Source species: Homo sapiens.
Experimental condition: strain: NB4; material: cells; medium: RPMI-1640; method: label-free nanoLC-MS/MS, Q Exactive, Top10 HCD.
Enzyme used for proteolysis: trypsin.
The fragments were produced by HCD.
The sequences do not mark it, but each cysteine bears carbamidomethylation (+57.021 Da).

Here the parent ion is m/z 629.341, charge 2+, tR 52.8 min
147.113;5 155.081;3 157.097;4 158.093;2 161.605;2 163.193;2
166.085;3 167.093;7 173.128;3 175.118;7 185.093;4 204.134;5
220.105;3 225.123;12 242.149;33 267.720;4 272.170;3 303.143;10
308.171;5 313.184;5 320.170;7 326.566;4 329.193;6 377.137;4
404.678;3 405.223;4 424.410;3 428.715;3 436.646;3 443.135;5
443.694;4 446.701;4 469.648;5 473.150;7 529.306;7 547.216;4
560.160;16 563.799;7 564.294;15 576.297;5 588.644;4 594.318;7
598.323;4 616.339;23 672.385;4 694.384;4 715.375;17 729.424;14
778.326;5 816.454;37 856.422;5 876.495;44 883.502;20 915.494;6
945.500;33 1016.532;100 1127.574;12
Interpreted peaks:
y1: 175.118
y2: 272.170
y3: 329.193
y5: 529.306
y6: 616.339
y7: 729.424
y8: 816.454
y9: 945.500
y10: 1016.532
b2: 242.149
b3: 313.184
y1-NH3: 158.093
y6-H2O: 598.323
y11-NH3: 1127.574
y11-H2O 2+: 563.799
b2-NH3: 225.123
int GP: 155.081
int VG: 157.097
Assignment: LQAQ[Deamidated]SLSTVGPR, probability 99%
Calculated monoisotopic mass: 1256.6725 Da | Organism: Homo sapiens | Order taken from the database: L1-Q2, T8-V9